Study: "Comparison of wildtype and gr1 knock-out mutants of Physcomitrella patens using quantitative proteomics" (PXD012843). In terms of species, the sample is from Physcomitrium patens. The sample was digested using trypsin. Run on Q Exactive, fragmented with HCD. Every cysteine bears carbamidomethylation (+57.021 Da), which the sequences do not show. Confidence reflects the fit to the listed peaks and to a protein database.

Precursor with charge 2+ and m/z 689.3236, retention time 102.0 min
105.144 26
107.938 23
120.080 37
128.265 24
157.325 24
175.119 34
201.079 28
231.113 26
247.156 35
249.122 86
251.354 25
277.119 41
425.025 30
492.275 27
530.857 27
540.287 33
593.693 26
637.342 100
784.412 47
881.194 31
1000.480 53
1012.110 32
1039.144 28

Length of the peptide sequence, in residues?
Number of residues: 11.

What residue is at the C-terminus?
Arginine, R.

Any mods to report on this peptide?
None.

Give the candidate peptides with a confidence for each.
EFTSEFPHVER (confidence 99%)

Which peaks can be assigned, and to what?
637.342 y5
249.122 a2
1000.480 y8
784.412 y6
277.119 b2
120.080 imm. F
175.119 y1
540.287 y4

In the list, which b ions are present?
b2.

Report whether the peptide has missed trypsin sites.
No.

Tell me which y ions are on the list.
y1, y4, y5, y6 and y8.

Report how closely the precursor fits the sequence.
With a calculated m/z of 689.3253, the error comes to -2.5 ppm.